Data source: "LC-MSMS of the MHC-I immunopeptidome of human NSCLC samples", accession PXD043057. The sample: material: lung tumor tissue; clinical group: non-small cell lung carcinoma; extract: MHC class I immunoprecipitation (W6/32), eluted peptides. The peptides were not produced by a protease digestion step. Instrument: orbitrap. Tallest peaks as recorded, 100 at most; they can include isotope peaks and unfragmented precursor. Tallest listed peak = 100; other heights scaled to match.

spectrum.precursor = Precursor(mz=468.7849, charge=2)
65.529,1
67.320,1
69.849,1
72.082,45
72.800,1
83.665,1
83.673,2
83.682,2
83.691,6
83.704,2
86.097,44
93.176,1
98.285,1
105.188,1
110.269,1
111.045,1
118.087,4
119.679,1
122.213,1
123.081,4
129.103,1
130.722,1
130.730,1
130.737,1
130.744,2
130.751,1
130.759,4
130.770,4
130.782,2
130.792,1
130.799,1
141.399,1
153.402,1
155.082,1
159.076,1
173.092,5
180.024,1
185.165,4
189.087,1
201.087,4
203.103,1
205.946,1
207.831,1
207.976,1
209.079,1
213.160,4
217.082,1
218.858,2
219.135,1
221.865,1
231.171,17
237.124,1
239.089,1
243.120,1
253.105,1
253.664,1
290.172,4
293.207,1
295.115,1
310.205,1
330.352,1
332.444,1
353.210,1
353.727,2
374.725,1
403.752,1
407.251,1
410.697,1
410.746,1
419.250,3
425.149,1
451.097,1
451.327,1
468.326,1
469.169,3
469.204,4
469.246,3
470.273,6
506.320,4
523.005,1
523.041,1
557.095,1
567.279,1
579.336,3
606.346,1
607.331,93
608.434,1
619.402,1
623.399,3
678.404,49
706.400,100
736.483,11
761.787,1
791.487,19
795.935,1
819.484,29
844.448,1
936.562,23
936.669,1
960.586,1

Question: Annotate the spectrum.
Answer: y1+ +V = 118.09, y2+ +L = 231.17, y5+ +RHV = 623.40, y6+ +I = 736.48, b2+ +AE = 201.09, b5+ +IRH = 607.33, b6+ +V = 706.40, b7+ +L = 819.48, y2-H2O+ = 213.16, a2+ = 173.09, a5+ = 579.34, a6+ = 678.40, a7+ = 791.49, parent+ = 936.56, internal IRH = 407.25, internal IRHV = 506.32, imm(V) = 72.08, imm(L/I) = 86.10

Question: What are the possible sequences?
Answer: AEIRHVLV
Assignment confidence: confident
Alternative assignments: none found

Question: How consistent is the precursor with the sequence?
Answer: We calculate m/z 468.7849, so the error is 0.0 ppm.

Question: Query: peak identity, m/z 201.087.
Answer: Ion: b2+. m/z: 201.087. Corresponds to the first 2 residues (AE), charge 1+.